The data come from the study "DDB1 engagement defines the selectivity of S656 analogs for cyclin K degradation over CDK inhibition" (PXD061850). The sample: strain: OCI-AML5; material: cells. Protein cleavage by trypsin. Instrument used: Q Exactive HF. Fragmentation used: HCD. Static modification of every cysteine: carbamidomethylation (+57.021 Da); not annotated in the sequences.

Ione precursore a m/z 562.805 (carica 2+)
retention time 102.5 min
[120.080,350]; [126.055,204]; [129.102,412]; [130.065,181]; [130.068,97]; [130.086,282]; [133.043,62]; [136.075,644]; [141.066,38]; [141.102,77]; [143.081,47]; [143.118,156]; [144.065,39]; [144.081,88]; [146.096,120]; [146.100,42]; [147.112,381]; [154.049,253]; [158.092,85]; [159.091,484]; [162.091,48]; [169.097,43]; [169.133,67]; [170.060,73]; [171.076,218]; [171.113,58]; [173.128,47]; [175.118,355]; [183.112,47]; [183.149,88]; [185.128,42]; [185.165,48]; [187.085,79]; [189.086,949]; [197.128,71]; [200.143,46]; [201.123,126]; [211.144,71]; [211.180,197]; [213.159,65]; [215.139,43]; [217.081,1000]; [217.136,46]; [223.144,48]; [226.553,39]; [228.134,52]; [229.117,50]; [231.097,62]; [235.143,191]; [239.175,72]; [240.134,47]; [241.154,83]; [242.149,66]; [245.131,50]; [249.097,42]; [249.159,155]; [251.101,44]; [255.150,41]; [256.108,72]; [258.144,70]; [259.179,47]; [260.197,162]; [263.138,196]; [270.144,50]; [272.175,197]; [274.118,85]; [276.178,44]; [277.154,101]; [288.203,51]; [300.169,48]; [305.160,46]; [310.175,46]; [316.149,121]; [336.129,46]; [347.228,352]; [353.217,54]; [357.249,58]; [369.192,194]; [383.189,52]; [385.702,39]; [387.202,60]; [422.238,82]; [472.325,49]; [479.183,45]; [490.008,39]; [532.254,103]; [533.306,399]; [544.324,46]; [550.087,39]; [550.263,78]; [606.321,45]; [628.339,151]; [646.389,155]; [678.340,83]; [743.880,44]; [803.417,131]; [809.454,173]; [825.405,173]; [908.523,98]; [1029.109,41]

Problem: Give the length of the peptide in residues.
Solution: Number of residues: 9.

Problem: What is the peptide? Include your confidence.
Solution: SEVYIWSLK, 0.99

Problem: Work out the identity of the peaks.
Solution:
- y1, 147.112
- y2, 260.197
- y3, 347.228
- y4, 533.306
- y5, 646.389
- y6, 809.454
- y7, 908.523
- b2, 217.081
- b3, 316.149
- y1-H2O, 129.102
- y1-NH3, 130.086
- a2, 189.086
- IWS-H2O internal, 369.192
- IWS internal, 387.202
- YIWS internal, 550.263
- immonium Y, 136.075
- immonium W, 159.091

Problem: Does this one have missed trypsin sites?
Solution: It has none.